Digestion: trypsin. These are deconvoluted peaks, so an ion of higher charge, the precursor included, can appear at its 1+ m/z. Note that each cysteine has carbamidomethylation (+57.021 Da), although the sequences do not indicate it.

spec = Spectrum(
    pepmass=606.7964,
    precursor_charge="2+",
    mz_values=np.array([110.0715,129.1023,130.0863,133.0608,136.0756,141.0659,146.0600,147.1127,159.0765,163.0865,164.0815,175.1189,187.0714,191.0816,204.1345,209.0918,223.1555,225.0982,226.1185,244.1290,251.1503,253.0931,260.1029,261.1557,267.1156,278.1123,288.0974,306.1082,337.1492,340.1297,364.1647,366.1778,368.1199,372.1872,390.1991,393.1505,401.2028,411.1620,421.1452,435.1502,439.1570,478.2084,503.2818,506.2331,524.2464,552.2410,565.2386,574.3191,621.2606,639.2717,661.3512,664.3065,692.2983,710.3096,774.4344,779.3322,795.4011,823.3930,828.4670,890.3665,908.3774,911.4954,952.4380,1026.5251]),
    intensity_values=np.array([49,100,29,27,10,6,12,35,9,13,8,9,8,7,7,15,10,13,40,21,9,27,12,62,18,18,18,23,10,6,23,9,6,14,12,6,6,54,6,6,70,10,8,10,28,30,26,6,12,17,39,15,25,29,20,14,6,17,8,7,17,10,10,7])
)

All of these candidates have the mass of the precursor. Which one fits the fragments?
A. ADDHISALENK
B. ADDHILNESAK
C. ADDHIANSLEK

Candidate A.

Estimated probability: 99%
Identified fragments: y1-H2O = 129.1023 | b4 = 439.1570 | y2 = 261.1557 | a4 = 411.1620 | H immonium = 110.0715 | y6 = 661.3512 | y1 = 147.1127 | b5 = 552.2410 | y1-NH3 = 130.0863 | b7 = 710.3096 | a5 = 524.2464 | int. DH = 253.0931 | b7-H2O = 692.2983 | y2-NH3 = 244.1290 | y7 = 774.4344 | b8 = 823.3930 | b6 = 639.2717 | y3-H2O = 372.1872 | int. DH-CO = 225.0982 | y3 = 390.1991 | b6-H2O = 621.2606 | y8 = 911.4954 | int. HI-CO = 223.1555 | b9 = 952.4380 | int. DHI = 366.1778 | int. HI = 251.1503 | a2 = 159.0765 | y4 = 503.2818 | b2 = 187.0714 | y9 = 1026.5251 | a8 = 795.4011 | int. DDH = 368.1199 | b4-H2O = 421.1452 | y5 = 574.3191 | int. SALE = 401.2028